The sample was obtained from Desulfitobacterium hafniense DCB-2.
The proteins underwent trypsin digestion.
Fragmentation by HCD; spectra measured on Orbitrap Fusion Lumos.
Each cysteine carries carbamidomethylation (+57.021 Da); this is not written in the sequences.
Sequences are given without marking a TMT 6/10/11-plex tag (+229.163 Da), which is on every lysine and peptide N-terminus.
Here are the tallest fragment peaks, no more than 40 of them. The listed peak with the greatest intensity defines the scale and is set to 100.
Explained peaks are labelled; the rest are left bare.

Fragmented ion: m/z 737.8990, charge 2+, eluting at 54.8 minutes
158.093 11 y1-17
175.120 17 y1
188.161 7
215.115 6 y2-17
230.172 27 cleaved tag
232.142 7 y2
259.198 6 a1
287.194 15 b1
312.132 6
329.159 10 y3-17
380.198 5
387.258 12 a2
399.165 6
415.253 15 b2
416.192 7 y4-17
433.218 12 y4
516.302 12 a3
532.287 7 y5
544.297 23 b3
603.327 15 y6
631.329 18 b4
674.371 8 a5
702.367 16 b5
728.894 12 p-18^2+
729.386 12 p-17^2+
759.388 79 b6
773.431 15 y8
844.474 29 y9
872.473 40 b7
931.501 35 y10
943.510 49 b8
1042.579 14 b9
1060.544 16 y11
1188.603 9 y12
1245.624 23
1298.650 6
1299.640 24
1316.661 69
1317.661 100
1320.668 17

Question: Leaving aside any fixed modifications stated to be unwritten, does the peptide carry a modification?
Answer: No, none.

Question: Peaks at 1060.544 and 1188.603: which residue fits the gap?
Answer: The residue matching the gap of 128.059 is glutamine (Q), residue mass 128.059.

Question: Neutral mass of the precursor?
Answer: Neutral mass = 2 × (m/z − 1.00728) = 1473.783 Da.

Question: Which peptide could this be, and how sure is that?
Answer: GQESAGIAVSNGR
Estimated confidence: 99%

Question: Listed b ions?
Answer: b1, b2, b3, b4, b5, b6, b7, b8 and b9.

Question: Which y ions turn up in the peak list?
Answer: y1, y2, y4, y5, y6, y8, y9, y10, y11 and y12.